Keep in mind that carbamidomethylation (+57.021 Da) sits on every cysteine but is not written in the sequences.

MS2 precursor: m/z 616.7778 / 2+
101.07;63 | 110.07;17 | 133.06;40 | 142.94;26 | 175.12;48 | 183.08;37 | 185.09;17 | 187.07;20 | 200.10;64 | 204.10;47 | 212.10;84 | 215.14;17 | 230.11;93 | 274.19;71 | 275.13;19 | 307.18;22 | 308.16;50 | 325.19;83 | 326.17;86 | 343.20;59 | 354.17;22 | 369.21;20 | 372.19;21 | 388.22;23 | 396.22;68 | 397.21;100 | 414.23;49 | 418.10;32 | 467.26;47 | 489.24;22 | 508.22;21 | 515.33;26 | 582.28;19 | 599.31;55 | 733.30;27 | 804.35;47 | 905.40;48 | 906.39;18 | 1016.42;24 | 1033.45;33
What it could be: none found
Precursor neutral mass: 1231.541 Da

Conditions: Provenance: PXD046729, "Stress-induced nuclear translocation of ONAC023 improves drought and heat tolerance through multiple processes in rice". Species sampled: Oryza sativa. Conditions of this sample: strain: Zhonghua 11 (japonica); material: seedlings; extract: anti-FLAG immunoprecipitation, in-gel trypsin digest. Run on LTQ Orbitrap Velos. Fragments were measured at unit resolution, so match them within 0.5 m/z.